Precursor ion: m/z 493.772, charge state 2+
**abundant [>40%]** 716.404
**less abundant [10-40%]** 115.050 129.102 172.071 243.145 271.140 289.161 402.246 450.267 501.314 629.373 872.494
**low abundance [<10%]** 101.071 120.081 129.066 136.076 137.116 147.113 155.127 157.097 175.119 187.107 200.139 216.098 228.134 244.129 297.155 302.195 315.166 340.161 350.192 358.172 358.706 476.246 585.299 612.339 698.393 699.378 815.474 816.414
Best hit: (carb)-AGVSQVLNR
Chance of being right: 0.99
Theoretical neutral mass: 985.5305 Da; From protein: DNA-directed RNA polymerase II subunit RPB2 (POLR2B, P30876); Location: 464-472; Organism: Homo sapiens; Precursor neutral mass: 985.529 Da
Ion assignments: 175.119 is y1 | 289.161 is y2 | 402.246 is y3 | 501.314 is y4 | 629.373 is y5 | 716.404 is y6 | 358.706 is y6++ | 815.474 is y7 | 872.494 is y8 | 115.050 is b1 | 172.071 is b2 | 271.140 is b3 | 358.172 is b4 | 585.299 is b6 | 699.378 is y6-NH3 | 350.192 is y6-NH3++ | 340.161 is b4-H2O | 243.145 is a3 | 129.102 is internal GV-CO | 157.097 is internal GV | 187.107 is internal VS | 200.139 is internal QV-CO | 216.098 is internal SQ | 228.134 is internal QV | 244.129 is internal GVS | 297.155 is internal VSQ-H2O | 315.166 is internal VSQ | 101.071 is immonium Q

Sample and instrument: Species of origin: Homo sapiens. Conditions of this sample: material: cells; strain: 143B.TK- and its rho0 derivative (mixed); method: SILAC labelling, Q Exactive; silac mix: rho0 cells versus parental 143B.TK- cells. Proteolysis was carried out with trypsin. Fragmented by HCD.